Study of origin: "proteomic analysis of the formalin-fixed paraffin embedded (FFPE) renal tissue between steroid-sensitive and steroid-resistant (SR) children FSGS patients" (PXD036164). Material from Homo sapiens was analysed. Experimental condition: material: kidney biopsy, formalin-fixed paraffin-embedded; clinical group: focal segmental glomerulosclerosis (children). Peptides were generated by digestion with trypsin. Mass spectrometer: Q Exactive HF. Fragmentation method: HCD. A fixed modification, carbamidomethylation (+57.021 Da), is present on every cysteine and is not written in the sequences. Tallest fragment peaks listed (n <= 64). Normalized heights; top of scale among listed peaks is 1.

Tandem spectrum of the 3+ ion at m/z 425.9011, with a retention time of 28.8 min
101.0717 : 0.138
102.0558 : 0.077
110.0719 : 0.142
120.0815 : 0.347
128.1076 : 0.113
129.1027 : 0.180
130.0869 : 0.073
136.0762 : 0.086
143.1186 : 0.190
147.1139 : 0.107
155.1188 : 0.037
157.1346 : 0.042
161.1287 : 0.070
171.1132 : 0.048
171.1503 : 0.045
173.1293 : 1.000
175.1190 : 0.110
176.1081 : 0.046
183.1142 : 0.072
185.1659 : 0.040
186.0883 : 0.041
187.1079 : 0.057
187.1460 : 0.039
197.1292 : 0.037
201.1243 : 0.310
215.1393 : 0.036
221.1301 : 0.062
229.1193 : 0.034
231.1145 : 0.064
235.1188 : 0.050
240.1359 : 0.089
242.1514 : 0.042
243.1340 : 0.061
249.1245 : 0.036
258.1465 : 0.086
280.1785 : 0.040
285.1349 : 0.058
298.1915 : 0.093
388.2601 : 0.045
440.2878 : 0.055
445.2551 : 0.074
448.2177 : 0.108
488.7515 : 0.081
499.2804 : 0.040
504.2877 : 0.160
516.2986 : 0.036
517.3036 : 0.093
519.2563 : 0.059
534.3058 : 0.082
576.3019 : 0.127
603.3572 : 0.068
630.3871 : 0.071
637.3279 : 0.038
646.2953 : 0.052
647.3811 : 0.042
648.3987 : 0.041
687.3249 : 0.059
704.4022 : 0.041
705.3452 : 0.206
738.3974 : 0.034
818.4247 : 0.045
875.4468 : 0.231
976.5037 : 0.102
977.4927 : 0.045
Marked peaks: none made
Candidate: no reliable match
Neutral mass: 1274.681 Da